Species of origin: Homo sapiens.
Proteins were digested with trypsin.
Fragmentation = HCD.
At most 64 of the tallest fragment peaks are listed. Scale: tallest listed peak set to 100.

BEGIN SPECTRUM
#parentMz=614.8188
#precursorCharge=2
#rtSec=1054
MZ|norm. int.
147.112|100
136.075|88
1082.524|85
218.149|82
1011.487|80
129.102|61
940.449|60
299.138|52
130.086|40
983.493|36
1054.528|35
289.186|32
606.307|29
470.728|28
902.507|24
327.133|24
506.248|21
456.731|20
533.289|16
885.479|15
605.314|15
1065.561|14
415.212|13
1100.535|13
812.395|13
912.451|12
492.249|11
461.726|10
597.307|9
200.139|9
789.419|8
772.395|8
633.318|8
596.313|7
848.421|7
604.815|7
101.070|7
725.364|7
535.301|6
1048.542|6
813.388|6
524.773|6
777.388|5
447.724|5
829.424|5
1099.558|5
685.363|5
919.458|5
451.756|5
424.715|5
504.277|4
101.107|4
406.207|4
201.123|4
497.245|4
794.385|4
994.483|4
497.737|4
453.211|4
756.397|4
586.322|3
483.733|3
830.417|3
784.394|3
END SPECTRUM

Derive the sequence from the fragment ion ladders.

A precursor at m/z 614.8188 with charge 2+ means a neutral mass of 1227.623 Da.

From a start of water plus a proton (19.018), the y ions read from the C-terminal end:
y1 147.112: +128.094 = K
y2 218.149: +71.037 = A
y3 289.186: +71.037 = A
y5 504.277: +215.091 = a mass that would fit N + T, or Q + S
y6 633.318: +129.041 = E
y7 789.419: +156.101 = R
y8 902.507: +113.088 = L/I
y9 1065.561: +163.054 = Y
The last y ion falls 163.07 short of MH+, which corresponds to Y

Here is the b series, read from the N-terminus and starting from a proton (1.007):
b2 327.133: +326.126 = a gap consistent with Y + Y
b4 596.313: +269.180 = a mass that would fit L/I + R
b5 725.364: +129.051 = E
b6 812.395: +87.031 = S
b7 940.449: +128.054 = Q
b8 1011.487: +71.038 = A
b9 1082.524: +71.037 = A
From: last b ion; to: whole peptide (MH+ - H2O); difference: 128.10 = K

Match: YYLRESQAAK, calculated mass 1227.625 Da. The masses do not tell L from I, so that choice is not read from the ladders.

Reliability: 99%
Peak assignments: 101.070: imm(Q) | 101.107: imm(K) | 129.102: y1-H2O | 130.086: y1-NH3 | 136.075: imm(Y) | 147.112: y1 | 200.139: y2-H2O | 201.123: y2-NH3 | 218.149: y2 | 289.186: y3 | 299.138: a2 | 327.133: b2 | 451.756: y8++ | 461.726: b7-H2O++ | 470.728: b7++ | 497.245: b8-H2O++ | 497.737: b8-NH3++ | 504.277: y5 | 506.248: b8++ | 524.773: y9-NH3++ | 533.289: y9++ | 596.313: b4 | 606.307: p-NH3++ | 633.318: y6 | 725.364: b5 | 772.395: y7-NH3 | 784.394: a6 | 789.419: y7 | 794.385: b6-H2O | 812.395: b6 | 885.479: y8-NH3 | 902.507: y8 | 912.451: a7 | 940.449: b7 | 983.493: a8 | 1011.487: b8 | 1048.542: y9-NH3 | 1054.528: a9 | 1065.561: y9 | 1082.524: b9